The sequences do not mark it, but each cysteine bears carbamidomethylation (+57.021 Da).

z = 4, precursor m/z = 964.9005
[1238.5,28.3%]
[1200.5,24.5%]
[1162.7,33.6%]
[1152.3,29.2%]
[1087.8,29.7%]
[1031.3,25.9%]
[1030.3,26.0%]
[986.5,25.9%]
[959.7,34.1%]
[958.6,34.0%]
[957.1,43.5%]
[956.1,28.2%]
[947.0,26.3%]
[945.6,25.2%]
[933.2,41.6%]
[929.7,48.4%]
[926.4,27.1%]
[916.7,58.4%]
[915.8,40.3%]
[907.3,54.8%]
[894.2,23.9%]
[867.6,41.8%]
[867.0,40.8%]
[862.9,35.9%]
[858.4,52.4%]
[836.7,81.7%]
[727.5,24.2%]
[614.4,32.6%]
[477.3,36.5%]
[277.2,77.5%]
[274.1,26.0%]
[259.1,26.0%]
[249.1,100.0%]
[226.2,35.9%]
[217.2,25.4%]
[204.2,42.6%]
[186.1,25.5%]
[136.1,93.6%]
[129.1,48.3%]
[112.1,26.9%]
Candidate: no confident match
Precursor neutral mass: 3855.573 Da

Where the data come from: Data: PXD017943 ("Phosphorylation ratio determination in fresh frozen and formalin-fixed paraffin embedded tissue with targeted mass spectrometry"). Sample: Homo sapiens. Experimental condition: material: fresh frozen brain tissue; clinical group: normal brain. The measurements were made on Orbitrap Fusion Lumos. MS2 resolution: low (0.5 m/z tolerance).